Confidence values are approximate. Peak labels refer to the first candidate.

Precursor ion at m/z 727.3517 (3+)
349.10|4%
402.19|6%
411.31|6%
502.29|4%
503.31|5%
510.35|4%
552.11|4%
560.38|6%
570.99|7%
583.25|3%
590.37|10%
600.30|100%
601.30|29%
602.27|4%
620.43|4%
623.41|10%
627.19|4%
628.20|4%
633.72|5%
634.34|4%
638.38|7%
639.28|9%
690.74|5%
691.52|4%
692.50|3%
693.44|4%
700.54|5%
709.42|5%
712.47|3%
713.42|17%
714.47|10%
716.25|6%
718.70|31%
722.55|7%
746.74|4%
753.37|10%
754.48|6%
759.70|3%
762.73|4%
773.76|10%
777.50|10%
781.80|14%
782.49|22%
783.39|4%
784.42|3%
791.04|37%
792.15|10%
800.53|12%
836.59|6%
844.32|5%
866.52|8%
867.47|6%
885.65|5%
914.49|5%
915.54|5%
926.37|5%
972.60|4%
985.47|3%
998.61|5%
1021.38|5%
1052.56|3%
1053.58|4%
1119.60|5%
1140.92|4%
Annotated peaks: 503.31 [y(4)]; 600.30 [y(5) +P]; 713.42 [y(6) +L]; 800.53 [y(7) +S]; 914.49 [y(8) +N]; 718.70 [y(12)(2+)]; 972.60 [b(8)]; 1119.60 [b(9) +F]; 560.38 [b(9)(2+)]; 791.04 [b(13)(2+)]; 781.80 [b(13)-18(2+)]; 782.49 [y(7)-18 or b(13)-17(2+)]; 601.30 [y(5) M+1]; 714.47 [y(6) M+1]
Call: TDQRENVEFFNSLPVNDR [90%]
Modifications: none
Molecular formula: C93H142N28O33
Calculated monoisotopic mass: 2179.0294 Da
Intensity explained: 52%
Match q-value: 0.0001
Precursor neutral mass: 2179.033 Da

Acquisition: Source organism: Cutibacterium granulosum DSM 20700. The proteins were cleaved with trypsin. Measured on Orbitrap Fusion Lumos (CID). Fragment m/z values are accurate only to about 0.5.